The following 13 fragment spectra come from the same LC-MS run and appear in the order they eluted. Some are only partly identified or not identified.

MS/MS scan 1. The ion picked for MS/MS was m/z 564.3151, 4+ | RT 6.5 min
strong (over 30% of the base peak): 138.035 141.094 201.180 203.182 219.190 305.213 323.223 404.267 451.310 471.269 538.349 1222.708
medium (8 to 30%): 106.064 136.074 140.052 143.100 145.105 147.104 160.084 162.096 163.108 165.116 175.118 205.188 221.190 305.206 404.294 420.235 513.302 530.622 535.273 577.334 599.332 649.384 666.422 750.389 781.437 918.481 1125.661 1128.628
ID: [+304.2054]-DVLEVLTENRENSK[+304.2054]
P(correct): 50%
Could also be: something unlisted (50%)
Measured neutral mass: 2253.231 Da
Fragment ions:
- 451.310: y(1)
- 305.213: tag ion
- 538.349: y(2)
- 420.235: b(1)
- 781.437: y(4)

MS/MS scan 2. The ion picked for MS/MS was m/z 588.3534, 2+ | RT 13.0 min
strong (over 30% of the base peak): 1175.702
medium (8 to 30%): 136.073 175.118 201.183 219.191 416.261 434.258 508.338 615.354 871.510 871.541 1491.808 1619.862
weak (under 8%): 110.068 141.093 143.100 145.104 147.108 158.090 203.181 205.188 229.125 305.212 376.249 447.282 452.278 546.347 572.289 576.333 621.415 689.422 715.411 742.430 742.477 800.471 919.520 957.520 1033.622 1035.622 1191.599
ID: [+304.2054]-AAVVDQIR
P(correct): 35%
Could also be: something unlisted (65%)
Measured neutral mass: 1174.692 Da
Fragment ions:
- 1175.702: precursor
- 416.261: y(3)
- 175.118: y(1)
- 376.249: b(1)
- 305.212: tag ion
- 800.471: y(7)
- 742.430: b(5)-H2O
- 546.347: b(3)
- 447.282: b(2)
- 158.090: y(1)-NH3

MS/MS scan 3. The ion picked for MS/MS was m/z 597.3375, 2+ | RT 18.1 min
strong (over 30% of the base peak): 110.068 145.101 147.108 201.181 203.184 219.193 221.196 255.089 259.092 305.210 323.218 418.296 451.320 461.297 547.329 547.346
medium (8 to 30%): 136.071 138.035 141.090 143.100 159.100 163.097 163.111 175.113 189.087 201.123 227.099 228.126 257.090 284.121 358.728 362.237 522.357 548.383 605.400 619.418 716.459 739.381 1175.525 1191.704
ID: [+42.0106]-DTSGRLAK[+304.2054]
P(correct): 40%
Could also be: something unlisted (60%)
Measured neutral mass: 1192.660 Da
Fragment ions:
- 259.092: b(2)
- 451.320: y(1)
- 305.210: tag ion
- 522.357: y(2)

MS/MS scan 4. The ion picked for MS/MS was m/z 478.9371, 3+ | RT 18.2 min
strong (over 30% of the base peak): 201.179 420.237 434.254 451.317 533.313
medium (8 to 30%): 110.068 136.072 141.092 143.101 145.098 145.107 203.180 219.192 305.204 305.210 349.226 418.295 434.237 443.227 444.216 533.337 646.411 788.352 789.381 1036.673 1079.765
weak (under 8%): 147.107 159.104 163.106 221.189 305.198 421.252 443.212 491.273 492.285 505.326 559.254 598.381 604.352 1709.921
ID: unidentified
Measured neutral mass: 1433.789 Da

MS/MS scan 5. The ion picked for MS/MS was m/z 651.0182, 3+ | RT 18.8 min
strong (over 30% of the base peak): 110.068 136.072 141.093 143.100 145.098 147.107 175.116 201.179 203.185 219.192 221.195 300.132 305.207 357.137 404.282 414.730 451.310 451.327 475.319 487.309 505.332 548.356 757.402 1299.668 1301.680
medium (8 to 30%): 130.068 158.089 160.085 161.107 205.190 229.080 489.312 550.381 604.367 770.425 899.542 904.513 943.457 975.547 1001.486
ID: [+304.2054]-LSM[+15.9949]LSDRTM[+15.9949]EK[+304.2054]
P(correct): 30%
Could also be: [+304.2054]-LGFGAYRFSISWSR (5%); something unlisted (65%)
Measured neutral mass: 1950.033 Da
Fragment ions under the best match:
- 451.310: y(1)
- 487.309: b(2)-H2O
- 505.332: b(2)
- 414.730: y(4)++
- 1299.668: y(8)

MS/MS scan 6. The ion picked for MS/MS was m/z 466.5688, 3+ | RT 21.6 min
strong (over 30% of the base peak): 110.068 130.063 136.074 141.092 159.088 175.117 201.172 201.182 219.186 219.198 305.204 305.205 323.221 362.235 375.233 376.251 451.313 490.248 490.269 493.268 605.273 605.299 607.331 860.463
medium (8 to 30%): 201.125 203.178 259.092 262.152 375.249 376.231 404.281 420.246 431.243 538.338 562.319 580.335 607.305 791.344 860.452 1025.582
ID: [+304.2054]-GMNWDDLSR
P(correct): 95%
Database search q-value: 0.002 | Measured neutral mass: 1396.685 Da | Order taken from the database: N3-W4
Fragment ions:
- 362.235: b(1)
- 175.117: y(1)
- 375.233: y(3)
- 490.269: y(4)
- 605.299: y(5)
- 493.268: b(2)
- 262.152: y(2)

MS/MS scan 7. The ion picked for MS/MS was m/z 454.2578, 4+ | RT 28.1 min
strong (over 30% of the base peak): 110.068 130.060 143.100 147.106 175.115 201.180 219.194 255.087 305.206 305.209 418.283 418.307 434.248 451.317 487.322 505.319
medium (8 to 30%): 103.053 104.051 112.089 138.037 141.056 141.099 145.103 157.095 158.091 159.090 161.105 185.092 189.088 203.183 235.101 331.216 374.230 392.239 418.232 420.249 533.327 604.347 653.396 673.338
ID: [+304.2054]-ISPTEITDAMK[+304.2054]
P(correct): 30%
Could also be: something unlisted (70%)
Measured neutral mass: 1813.002 Da
Fragment ions:
- 451.317: y(1)
- 505.319: b(2)
- 487.322: b(2)-H2O
- 653.396: y(3)
- 104.051: Imm-M

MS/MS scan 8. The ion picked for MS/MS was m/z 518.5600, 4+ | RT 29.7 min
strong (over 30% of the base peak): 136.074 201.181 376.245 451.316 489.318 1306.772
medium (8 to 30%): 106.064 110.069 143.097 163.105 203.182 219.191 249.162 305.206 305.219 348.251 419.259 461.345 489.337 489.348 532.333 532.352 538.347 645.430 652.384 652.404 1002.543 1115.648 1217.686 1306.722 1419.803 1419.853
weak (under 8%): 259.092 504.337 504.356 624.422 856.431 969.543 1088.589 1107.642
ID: [+304.2054]-AIYIFEK[+304.2054]M[+15.9949]K[+304.2054]
P(correct): 55%
Could also be: something unlisted (45%)
Measured neutral mass: 2070.211 Da
Fragment ions:
- 376.245: b(1)
- 136.074: Imm-Y
- 451.316: y(1)
- 1306.772: y(5)
- 489.337: b(2)
- 652.404: b(3)
- 1419.853: y(6)
- 461.345: a(2)
- 348.251: a(1)

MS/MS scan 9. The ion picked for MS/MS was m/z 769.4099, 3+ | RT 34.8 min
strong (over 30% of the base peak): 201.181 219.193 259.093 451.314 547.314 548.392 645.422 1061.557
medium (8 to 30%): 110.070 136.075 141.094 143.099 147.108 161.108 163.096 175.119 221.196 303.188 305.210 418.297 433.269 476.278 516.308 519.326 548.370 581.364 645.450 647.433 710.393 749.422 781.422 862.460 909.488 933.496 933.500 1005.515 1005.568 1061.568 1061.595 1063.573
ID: none found
Measured neutral mass: 2305.208 Da

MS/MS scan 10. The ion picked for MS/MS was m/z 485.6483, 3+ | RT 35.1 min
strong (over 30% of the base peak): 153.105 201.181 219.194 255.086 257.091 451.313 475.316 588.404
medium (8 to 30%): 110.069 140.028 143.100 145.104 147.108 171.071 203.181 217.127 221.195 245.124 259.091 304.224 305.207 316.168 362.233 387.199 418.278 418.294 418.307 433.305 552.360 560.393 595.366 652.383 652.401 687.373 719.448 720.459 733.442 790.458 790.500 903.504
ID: [+304.2054]-LGLMALTK[+304.2054]
P(correct): 90%
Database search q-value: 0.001 | Measured neutral mass: 1453.923 Da | Order taken from the database: A5-L6
Fragment ions:
- 451.313: y(1)
- 588.404: b(3)
- 475.316: b(2)
- 316.168: internal LMA
- 552.360: y(2)
- 418.294: b(1)
- 433.305: y(1)-H2O
- 719.448: b(4)

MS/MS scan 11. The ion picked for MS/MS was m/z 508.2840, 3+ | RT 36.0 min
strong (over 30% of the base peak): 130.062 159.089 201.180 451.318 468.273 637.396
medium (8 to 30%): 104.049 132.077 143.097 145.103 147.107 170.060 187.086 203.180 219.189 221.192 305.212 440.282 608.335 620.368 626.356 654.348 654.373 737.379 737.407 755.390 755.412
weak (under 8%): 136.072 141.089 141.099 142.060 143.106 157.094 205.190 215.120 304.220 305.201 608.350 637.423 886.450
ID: [+304.2054]-DAYTGIM[+15.9949]K[+304.2054]
P(correct): 35%
Could also be: something unlisted (65%)
Measured neutral mass: 1521.830 Da
Fragment ions:
- 451.318: y(1)
- 737.379: b(4)-H2O
- 305.212: tag ion
- 626.356: a(3)
- 654.348: b(3)
- 755.390: b(4)

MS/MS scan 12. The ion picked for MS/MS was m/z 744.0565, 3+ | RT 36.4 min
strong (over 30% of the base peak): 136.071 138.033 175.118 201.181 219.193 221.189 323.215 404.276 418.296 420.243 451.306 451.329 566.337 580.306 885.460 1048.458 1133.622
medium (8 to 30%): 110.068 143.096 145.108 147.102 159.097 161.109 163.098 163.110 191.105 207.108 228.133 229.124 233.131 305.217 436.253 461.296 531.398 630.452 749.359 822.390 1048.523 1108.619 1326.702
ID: unknown
Measured neutral mass: 2229.148 Da

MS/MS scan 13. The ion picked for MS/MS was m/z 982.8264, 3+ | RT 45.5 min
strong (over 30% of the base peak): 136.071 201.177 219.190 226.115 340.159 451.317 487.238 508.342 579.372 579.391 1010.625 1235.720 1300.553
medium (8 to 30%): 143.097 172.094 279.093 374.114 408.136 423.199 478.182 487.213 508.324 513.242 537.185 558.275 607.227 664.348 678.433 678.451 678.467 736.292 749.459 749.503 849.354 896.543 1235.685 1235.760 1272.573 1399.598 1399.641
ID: no reliable match
Measured neutral mass: 2945.457 Da

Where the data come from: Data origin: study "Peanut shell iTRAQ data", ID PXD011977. Organism(s): Arachis hypogaea. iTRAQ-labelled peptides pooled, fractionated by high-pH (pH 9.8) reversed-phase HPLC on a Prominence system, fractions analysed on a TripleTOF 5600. The digesting enzyme was trypsin. Instrument of acquisition: TripleTOF 5600.